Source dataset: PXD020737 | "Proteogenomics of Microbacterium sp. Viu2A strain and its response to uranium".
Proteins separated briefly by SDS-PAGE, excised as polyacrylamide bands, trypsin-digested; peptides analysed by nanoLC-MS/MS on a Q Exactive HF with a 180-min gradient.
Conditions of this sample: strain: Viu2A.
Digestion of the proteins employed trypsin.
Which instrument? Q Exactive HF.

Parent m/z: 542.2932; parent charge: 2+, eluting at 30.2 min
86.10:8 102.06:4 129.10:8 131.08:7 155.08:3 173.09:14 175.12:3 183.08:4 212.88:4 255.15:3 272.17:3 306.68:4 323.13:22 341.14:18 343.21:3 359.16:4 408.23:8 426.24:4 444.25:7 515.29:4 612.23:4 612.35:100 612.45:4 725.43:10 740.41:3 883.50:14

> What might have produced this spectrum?
EAGTLPATAPR
Conf.: firm

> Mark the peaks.
ion	m/z
y1	175.12
y2	272.17
y3	343.21
y4	444.25
y5	515.29
y6	612.35
y6++	306.68
y7	725.43
y9	883.50
b4	359.16
y2-NH3	255.15
b2-H2O	183.08
b4-H2O	341.14
a1	102.06
a2	173.09
immonium L/I	86.10

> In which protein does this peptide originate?
Cytosine permease (MLI01_21220, A0A4Y4BAY4, Microbacterium maritypicum), residues 370 to 380.